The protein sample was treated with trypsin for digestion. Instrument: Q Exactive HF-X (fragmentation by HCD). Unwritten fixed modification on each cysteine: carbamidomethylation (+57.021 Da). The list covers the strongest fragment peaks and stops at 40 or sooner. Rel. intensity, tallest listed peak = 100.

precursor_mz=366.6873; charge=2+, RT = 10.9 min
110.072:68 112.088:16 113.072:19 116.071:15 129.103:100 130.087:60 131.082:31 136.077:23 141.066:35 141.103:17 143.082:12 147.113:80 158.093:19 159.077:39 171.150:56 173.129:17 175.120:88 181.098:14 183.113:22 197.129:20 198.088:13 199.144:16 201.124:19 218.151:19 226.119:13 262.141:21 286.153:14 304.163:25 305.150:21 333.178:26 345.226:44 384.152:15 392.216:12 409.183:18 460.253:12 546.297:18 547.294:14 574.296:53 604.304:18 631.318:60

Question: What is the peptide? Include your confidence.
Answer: TGGGDGLR 0.98

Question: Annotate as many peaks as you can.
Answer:
  112.088 imm. R-NH3
  131.082 a2+
  141.066 b2-H2O+
  158.093 y1-NH3+
  159.077 b2+
  175.120 y1+
  198.088 b3-H2O+
  345.226 y3+
  460.253 y4+
  574.296 y6+
  631.318 y7+